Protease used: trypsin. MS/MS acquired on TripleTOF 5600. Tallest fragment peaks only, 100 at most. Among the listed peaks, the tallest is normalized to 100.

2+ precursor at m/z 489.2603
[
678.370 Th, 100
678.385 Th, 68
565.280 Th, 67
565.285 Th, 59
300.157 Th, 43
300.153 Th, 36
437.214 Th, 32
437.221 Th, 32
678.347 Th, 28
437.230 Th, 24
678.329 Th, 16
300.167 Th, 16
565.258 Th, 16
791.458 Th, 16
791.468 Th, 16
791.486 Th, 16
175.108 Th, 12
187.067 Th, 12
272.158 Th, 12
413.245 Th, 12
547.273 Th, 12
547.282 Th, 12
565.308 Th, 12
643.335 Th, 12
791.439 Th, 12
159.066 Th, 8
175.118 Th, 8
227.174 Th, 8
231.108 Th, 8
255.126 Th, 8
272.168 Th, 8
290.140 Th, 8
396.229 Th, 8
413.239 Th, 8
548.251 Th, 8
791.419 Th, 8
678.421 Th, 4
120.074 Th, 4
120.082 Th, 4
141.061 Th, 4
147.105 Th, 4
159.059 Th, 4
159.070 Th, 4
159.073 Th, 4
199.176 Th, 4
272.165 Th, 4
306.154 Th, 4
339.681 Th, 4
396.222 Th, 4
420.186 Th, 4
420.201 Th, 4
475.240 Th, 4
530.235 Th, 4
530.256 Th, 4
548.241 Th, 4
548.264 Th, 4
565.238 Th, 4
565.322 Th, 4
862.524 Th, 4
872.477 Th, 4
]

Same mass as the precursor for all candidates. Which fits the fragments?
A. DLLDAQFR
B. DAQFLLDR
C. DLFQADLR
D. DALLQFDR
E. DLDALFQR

Option D, DALLQFDR. b and y ions with a match: 1 for A, 4 for B, 1 for C, 10 for D and 1 for E.

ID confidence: secure, 99%
Peak assignments:
mz,ion
565.280,y4
300.157,b3
437.214,y3
678.347,y5
272.158,a3
791.439,y6
175.118,y1
290.140,y2
413.239,b4
548.251,y4-NH3
120.082,imm. F
159.073,a2
339.681,y5^2+
396.222,y6^2+
420.186,y3-NH3